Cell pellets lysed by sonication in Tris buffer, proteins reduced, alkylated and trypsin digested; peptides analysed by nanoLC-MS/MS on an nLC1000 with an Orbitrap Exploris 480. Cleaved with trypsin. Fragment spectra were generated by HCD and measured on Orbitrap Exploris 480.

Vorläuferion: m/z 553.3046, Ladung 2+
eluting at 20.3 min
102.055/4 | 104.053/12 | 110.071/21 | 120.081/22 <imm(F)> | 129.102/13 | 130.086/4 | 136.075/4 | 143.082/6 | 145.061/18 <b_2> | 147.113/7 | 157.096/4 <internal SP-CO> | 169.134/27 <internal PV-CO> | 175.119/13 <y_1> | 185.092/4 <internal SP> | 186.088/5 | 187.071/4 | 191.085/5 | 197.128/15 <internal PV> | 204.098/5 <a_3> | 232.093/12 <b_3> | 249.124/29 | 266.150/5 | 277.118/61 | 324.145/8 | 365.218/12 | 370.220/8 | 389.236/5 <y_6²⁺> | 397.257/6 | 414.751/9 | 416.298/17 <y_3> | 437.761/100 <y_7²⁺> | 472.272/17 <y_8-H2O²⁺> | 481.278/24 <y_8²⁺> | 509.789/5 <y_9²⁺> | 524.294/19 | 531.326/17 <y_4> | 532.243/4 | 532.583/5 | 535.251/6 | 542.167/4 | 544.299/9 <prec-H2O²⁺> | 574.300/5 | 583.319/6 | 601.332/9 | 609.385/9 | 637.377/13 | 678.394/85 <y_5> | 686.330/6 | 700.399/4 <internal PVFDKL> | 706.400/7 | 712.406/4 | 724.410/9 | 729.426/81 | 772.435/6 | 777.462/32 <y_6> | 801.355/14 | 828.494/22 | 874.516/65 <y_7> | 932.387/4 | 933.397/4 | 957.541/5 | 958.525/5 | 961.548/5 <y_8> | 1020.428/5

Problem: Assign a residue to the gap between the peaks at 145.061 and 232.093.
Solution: Difference 87.032, in line with serine (S) (residue mass 87.032).

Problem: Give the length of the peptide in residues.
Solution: 10 amino acid residues.

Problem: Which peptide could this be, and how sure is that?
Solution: SGSPVFDKLR, probability 0.99
Likely co-fragmented peptide: VRNPGLSMDCADHLK, 3+, precursor 552.61. Ions: 147.113: y_1 | 370.220: b_3 | 397.257: y_3 | 524.294: b_5 | 583.319: y_5 | 637.377: b_6 | 686.330: y_6 | 724.410: b_7 | 801.355: y_7